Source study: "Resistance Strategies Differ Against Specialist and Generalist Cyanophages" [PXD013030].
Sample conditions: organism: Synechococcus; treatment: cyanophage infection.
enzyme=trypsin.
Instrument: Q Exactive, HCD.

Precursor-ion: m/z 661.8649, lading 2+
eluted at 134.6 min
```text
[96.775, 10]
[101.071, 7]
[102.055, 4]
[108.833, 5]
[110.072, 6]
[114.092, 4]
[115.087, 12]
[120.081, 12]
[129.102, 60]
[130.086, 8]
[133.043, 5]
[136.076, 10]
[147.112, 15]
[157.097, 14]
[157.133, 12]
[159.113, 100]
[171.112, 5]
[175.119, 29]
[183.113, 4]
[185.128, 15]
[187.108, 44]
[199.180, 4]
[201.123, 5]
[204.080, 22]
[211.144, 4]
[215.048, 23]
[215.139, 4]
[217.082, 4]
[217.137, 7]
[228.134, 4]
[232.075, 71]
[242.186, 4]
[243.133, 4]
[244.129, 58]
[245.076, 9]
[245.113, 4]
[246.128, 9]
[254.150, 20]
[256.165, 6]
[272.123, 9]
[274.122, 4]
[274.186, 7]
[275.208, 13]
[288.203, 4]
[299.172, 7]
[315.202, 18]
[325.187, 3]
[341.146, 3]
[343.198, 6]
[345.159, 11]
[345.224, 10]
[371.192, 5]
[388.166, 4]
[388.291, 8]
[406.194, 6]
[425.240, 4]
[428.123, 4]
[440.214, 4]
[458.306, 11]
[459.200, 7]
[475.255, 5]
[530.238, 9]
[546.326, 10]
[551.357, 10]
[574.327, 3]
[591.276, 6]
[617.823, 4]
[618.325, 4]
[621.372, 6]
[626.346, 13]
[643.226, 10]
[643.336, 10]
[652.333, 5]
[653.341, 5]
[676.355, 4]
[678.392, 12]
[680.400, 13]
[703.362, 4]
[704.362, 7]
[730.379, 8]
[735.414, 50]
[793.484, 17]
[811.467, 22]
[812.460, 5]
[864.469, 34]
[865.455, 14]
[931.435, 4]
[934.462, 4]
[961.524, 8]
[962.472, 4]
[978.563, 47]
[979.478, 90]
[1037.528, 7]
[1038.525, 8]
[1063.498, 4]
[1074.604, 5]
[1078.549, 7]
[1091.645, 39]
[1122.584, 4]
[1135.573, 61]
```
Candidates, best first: {"AC(cam)LNAIEYLKK": "very high, 99%"}
Mods: carbamidomethylation on C2; Monoisotopic mass: 1321.7064 Da; Share of listed intensity explained: 31%; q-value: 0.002
Explained peaks: 102.06 -> imm. E, 129.10 -> y1-H2O, 130.09 -> y1-NH3, 133.04 -> imm. C(cam), 136.08 -> imm. Y, 147.11 -> y1, 204.08 -> a2, 232.08 -> b2, 275.21 -> y2, 299.17 -> int. LNA, 345.16 -> b3, 388.17 -> int. C(cam)LN, 388.29 -> y3, 406.19 -> int. IEY, 459.20 -> b4, 530.24 -> b5, 546.33 -> y9^2, 551.36 -> y4, 617.82 -> y10-NH3^2, 618.33 -> y10-NH3^2+i, 626.35 -> y10^2, 653.34 -> parent-NH3^2, 680.40 -> y5, 793.48 -> y6, 961.52 -> y8-NH3, 978.56 -> y8, 1091.65 -> y9